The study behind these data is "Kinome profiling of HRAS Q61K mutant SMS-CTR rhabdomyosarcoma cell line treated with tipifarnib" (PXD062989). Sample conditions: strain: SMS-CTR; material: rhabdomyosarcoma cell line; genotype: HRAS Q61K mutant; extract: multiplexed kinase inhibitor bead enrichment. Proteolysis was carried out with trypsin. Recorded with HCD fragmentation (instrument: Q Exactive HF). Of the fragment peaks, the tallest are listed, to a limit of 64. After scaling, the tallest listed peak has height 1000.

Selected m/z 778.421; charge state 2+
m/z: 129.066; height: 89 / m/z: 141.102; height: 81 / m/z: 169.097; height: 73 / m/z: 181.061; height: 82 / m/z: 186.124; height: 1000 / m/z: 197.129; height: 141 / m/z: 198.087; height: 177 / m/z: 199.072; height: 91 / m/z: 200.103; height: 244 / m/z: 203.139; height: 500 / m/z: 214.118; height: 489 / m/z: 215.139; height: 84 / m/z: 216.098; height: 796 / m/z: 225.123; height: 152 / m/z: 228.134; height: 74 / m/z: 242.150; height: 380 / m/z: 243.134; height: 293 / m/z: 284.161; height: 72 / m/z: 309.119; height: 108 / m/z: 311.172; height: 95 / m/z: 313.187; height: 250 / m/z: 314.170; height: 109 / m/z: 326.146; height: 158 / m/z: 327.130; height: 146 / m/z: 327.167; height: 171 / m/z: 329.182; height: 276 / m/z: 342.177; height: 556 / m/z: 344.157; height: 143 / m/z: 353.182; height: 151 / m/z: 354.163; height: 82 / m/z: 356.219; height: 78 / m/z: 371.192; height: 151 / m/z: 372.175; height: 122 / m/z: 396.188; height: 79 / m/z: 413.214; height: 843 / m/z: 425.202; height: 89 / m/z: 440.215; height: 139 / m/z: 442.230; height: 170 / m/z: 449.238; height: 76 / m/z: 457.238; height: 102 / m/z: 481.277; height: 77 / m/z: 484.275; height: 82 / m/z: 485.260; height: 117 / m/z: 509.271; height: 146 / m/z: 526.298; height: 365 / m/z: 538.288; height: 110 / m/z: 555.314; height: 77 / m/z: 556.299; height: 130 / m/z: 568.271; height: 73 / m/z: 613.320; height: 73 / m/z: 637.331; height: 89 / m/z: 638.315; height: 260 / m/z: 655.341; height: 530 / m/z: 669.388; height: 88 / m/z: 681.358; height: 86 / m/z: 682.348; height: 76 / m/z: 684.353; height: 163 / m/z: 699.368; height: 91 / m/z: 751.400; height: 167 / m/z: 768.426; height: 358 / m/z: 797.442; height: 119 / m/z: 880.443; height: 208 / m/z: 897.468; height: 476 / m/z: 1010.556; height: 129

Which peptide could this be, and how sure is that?
NVQALEIELQSQLA
Match probability: 99%
Runners-up: none

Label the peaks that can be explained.
186.124 -> a2+, 198.087 -> int. QS-H2O, 200.103 -> int. QA, 203.139 -> y2+, 214.118 -> b2+, 215.139 -> int. LE-CO, 216.098 -> int. QS, 225.123 -> int. LE-H2O, 228.134 -> int. VQ, 242.150 -> int. LQ, 243.134 -> int. LE, 311.172 -> int. LQS-H2O, 313.187 -> y3-H2O+, 314.170 -> y3-NH3+, 326.146 -> int. QSQ-H2O, 329.182 -> int. LQS, 342.177 -> b3+, 344.157 -> int. QSQ, 353.182 -> int. ELQ-H2O, 354.163 -> int. EIE-H2O, 356.219 -> int. LEI, 371.192 -> int. ELQ, 372.175 -> int. EIE, 396.188 -> b4-NH3+, 413.214 -> b4+, 442.230 -> int. QALE, 457.238 -> int. LQSQ, 484.275 -> int. IELQ, 485.260 -> int. LEIE, 509.271 -> b5-NH3+, 526.298 -> b5+, 637.331 -> b6-H2O+, 638.315 -> b6-NH3+, 655.341 -> b6+, 751.400 -> b7-NH3+, 768.426 -> b7+, 880.443 -> b8-NH3+, 897.468 -> b8+, 1010.556 -> b9+

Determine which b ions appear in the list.
b2, b3, b4, b5, b6, b7, b8 and b9.

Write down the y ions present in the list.
y2.

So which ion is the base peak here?
The annotation at m/z 186.124 is a2+, which stands for the first 2 residues (NV), charge 1+, minus CO.